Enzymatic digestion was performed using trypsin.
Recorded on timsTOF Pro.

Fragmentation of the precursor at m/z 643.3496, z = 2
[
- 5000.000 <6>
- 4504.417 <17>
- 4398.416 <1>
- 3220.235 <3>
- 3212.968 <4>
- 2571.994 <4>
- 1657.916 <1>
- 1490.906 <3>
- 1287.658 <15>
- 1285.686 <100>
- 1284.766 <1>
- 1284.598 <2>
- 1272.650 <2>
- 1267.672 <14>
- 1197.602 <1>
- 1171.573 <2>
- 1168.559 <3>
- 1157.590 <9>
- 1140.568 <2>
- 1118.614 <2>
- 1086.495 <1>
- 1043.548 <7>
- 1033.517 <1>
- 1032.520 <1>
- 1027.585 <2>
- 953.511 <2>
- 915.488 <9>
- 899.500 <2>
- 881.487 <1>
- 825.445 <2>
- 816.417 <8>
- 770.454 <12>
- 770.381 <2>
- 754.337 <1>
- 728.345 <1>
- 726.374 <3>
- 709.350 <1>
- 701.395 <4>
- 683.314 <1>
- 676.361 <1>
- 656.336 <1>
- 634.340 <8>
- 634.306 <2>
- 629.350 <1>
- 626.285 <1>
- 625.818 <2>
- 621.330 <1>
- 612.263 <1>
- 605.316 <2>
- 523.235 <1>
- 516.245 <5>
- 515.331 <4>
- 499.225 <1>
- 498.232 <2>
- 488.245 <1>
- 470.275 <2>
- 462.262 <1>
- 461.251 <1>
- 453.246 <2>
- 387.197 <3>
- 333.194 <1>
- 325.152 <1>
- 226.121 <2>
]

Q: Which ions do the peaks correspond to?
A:
333.194  y2 +WK
461.251  y3 +Q
770.454  y6 +PIV
899.500  y7 +E
1027.585  y8 +K
387.197  b4
516.245  b5 +E
726.374  b7 +PI
825.445  b8 +V
953.511  b9 +Q
881.487  y7-18
498.232  b5-18
709.350  b7-17
488.245  a5
634.340  precursor-18(2+)
1285.686  precursor

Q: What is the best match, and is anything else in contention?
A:
* SGNKEPIVQWK: confident, 99%

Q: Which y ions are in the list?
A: y2, y3, y6, y7 and y8.

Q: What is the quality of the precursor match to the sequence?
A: The theoretical value, m/z 643.3486, yields a relative error of +1.6 ppm.

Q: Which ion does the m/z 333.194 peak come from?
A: The annotation at m/z 333.194 is y2, which stands for the last 2 residues (WK), charge 1+.